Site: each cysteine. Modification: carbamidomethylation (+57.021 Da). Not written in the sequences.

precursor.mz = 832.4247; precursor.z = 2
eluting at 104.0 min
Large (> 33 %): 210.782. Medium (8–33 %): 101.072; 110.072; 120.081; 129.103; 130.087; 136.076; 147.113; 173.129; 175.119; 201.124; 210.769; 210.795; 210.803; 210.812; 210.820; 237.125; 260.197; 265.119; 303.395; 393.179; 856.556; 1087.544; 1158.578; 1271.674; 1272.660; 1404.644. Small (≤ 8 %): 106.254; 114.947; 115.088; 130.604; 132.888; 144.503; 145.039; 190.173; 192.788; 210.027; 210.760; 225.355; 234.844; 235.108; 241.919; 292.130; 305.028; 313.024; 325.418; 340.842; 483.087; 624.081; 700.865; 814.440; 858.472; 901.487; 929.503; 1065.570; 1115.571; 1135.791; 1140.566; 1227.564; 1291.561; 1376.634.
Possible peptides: {"TYQLAGEGQYGTLLK with a sodium ion in place of a proton (+21.982 Da); the site is not settled": "90%"}
Protein match: 26-29kD-proteinase (CtsK1, Q9V3U6)
Precursor neutral mass: 1662.835 Da
Fragment annotation: 147.113 -> y1 +K | 260.197 -> y2 +L | 1087.544 -> y10 | 1158.578 -> y11 +A | 1271.674 -> y12 +L | 265.119 -> b2 +TY | 393.179 -> b3 +Q | 1291.561 -> b12 | 1404.644 -> b13 +L | 129.103 -> y1-18 | 130.087 -> y1-17 | 1140.566 -> y11-18 | 237.125 -> a2 | 101.072 -> imm(Q) | 136.076 -> imm(Y)

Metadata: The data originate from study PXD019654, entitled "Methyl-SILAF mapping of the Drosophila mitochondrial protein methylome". Derived from Drosophila melanogaster. The proteins had been digested by trypsin. Fragmentation method: HCD.